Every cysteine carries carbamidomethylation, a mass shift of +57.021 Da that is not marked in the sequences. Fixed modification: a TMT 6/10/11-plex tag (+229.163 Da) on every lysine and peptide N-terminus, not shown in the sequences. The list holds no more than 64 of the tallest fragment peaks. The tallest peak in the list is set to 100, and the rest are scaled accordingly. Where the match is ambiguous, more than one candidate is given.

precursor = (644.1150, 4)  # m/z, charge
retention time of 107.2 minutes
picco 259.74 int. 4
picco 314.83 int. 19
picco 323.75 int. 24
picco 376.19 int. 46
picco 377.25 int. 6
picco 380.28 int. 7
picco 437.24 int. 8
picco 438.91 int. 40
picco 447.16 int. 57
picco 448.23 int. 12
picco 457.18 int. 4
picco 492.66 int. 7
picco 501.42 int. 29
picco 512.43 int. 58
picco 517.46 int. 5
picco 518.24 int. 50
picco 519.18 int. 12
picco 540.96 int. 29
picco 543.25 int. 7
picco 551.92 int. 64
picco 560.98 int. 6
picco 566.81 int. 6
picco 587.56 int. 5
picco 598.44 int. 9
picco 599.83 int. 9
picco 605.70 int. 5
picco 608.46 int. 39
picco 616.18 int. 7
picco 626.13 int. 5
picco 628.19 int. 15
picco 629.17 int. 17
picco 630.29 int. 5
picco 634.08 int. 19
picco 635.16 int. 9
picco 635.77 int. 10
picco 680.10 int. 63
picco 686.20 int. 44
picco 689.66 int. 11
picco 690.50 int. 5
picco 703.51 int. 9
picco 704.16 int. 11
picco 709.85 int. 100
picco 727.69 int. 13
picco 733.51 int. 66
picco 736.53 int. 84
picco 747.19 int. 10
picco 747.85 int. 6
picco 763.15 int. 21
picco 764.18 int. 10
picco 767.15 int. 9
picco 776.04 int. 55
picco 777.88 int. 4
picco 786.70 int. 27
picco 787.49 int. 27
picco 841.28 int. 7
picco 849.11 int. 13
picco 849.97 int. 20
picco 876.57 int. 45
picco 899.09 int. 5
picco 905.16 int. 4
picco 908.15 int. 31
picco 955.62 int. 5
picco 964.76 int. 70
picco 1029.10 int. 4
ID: VSYALLFGDYLTQNIQAAK
Est. probability: 99%
Modifications: only the fixed ones; Error: +0.1 ppm; From protein: Protein sel-1 homolog 1 (Sel1l, Q9Z2G6); Residues: 221-239; Organism: Mus musculus; Order taken from the database: V1-L6
Assignments: b11++ (736.53); b15++ (964.76); y8++ (551.92); b10++ (680.10); y2 (447.16); y12++ (776.04); y3 (518.24); y1 (376.19); b6 (876.57); y9++ (608.46); b14++ (908.15); b8++ (540.96); b12++ (786.70); y4++ (323.75); y2 M+1 (448.23); y3 M+1 (519.18); y10++ (689.66); y11++ (747.19); b9++ (598.44); y6++ (437.24); y5++ (380.28); y1 M+1 (377.25); b14-H2O++ (899.09); b15-H2O++ (955.62); b12-H2O++ (777.88); y3++ (259.74)

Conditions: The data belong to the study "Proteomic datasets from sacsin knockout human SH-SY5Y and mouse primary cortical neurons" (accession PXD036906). The specimen is from Mus musculus. Proteolysis was carried out with trypsin. Dissociation method: CID. Fragment tolerance: 0.5 m/z.